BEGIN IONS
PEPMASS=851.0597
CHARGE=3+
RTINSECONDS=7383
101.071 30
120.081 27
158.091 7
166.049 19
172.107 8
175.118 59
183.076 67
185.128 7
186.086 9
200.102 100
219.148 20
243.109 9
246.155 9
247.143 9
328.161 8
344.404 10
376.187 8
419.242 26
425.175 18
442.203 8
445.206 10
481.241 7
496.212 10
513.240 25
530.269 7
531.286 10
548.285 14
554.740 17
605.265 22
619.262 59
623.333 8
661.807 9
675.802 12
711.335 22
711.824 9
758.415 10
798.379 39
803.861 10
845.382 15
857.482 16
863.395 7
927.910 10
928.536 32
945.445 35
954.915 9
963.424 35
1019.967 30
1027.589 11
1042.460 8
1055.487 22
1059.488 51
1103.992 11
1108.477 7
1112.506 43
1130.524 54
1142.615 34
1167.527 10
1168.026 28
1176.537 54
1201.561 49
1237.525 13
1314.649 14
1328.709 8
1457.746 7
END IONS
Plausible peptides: {"AQQNAIALMEEIAANFSYEMIR with a calcium ion in place of two protons (+37.947 Da); the site is not settled": "90%"}
Protein: Glycerol-3-phosphate acyltransferase (plsB, P58130) | Position in protein: 244-265 | Measured neutral mass: 2550.157 Da
Annotated peaks:
Imm-Q: 101.071
Imm-F: 120.081
y1-NH3: 158.091
a2: 172.107
y1: 175.118
b2-NH3: 183.076
int AI: 185.128
int NA: 186.086
b2: 200.102
int QN: 243.109
b3: 328.161
y3: 419.242
b4-NH3: 425.175
b4: 442.203
b5-NH3: 496.212
b5: 513.240
y4-H2O: 530.269
y4: 548.285
y6: 798.379
p-NH3 3+: 845.382
y15 2+: 927.910
y7: 945.445
y16-NH3 2+: 954.915
y16 2+: 963.424
y17 2+: 1019.967
y8-NH3: 1042.460
y18 2+: 1055.487
y8: 1059.488
y19-NH3 2+: 1103.992
b10: 1108.477
y19 2+: 1112.506
y9: 1130.524
y20-H2O 2+: 1167.527
y20-NH3 2+: 1168.026
y20 2+: 1176.537
y10: 1201.561
b11: 1237.525
y11: 1314.649

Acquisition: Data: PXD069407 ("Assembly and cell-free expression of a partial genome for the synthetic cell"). A multicistronic plasmid carrying several genes relevant to a synthetic cell, forming a partial minimal genome, was expressed in the recombinant PURE cell-free system. Experimental condition: material: cell-free expression reaction (PURE system); time: 16 h at 37 °C; extract: tryptic digest. Protein cleavage by trypsin. Instrument for these spectra: Q Exactive.